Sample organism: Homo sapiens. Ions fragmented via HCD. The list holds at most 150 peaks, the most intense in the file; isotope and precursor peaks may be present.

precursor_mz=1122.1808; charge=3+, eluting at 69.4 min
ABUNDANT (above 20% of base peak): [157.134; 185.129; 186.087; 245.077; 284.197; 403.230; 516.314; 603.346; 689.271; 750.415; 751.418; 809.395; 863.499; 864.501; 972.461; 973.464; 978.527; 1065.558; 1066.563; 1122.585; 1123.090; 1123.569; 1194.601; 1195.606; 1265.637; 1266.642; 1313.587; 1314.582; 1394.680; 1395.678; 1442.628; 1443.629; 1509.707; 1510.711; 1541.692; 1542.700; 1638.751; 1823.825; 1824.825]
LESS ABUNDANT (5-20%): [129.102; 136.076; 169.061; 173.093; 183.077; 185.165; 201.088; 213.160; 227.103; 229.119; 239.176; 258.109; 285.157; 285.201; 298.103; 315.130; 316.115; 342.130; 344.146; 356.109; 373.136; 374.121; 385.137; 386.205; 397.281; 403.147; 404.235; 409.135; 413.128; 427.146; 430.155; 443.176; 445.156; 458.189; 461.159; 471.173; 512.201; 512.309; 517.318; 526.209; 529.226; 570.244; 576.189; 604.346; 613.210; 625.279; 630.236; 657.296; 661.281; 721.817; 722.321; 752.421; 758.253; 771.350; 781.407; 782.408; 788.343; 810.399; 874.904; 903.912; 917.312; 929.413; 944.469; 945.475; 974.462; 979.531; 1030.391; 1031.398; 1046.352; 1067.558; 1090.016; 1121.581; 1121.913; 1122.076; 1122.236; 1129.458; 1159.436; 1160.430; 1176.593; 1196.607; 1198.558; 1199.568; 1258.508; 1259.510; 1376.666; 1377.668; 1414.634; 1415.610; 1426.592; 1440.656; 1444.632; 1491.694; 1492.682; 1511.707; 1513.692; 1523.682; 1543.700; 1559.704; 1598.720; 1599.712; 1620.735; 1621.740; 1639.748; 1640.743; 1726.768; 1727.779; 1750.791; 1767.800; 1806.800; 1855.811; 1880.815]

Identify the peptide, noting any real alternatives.
ALVLDC(+57.02)HYPEDEVGQEDEAESDIFSIREV (prob. 99%)

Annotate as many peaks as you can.
136.076  immonium Y
157.134  a2
173.093  int. EA-CO
183.077  int. EA-H2O
185.129  b2
185.165  int. LV-CO
186.087  int. GQ
201.088  int. EA
213.160  int. LV
227.103  int. PE
229.119  y2-H2O
245.077  int. ED
258.109  int. QE
284.197  b3
285.157  int. VGQ
285.201  b3 iso1
298.103  int. DEA-H2O
315.130  int. GQE
316.115  int. DEA
342.130  int. PED
344.146  int. DEV
356.109  int. EDE-H2O
373.136  int. QED
374.121  int. EDE
386.205  y3-NH3
397.281  b4
403.147  int. AESD
403.230  y3
404.235  y3 iso1
430.155  int. GQED
445.156  int. EDEA
461.159  int. C(+57.02)HY
471.173  int. PEDE
512.309  b5
516.314  y4
517.318  y4 iso1
526.209  int. LDC(+57.02)H
570.244  int. PEDEV
576.189  int. DC(+57.02)HY
603.346  y5
604.346  y5 iso1
657.296  b11++
721.817  b12++
722.321  b12++ iso1
750.415  y6
751.418  y6 iso1
752.421  y6 iso2
771.350  b13++
781.407  a7
782.408  a7 iso1
809.395  b7
810.399  b7 iso1
863.499  y7
864.501  y7 iso1
874.904  y15-H2O++
903.912  y16-NH3++
944.469  a8
945.475  a8 iso1
972.461  b8
973.464  b8 iso1
974.462  b8 iso2
978.527  y8
979.531  y8 iso1
1065.558  y9
1066.563  y9 iso1
1067.558  y9 iso2
1176.593  y10-H2O
1194.601  y10
1195.606  y10 iso1
1196.607  y10 iso2
1198.558  b10
1199.568  b10 iso1
1265.637  y11
1266.642  y11 iso1
1313.587  b11
1314.582  b11 iso1
1376.666  y12-H2O
1377.668  y12-H2O iso1
1394.680  y12
1395.678  y12 iso1
1414.634  a12
1442.628  b12
1443.629  b12 iso1
1444.632  b12 iso2
1491.694  y13-H2O
1509.707  y13
1510.711  y13 iso1
1511.707  y13 iso2
1513.692  a13
1523.682  b13-H2O
1541.692  b13
1542.700  b13 iso1
1543.700  b13 iso2
1559.704  b27++
1598.720  b14
1599.712  b14 iso1
1620.735  y14-H2O
1621.740  y14-H2O iso1
1638.751  y14
1639.748  y14 iso1
1640.743  y14 iso2
1726.768  b15
1727.779  b15 iso1
1806.800  y16-NH3
1823.825  y16
1824.825  y16 iso1
1855.811  b16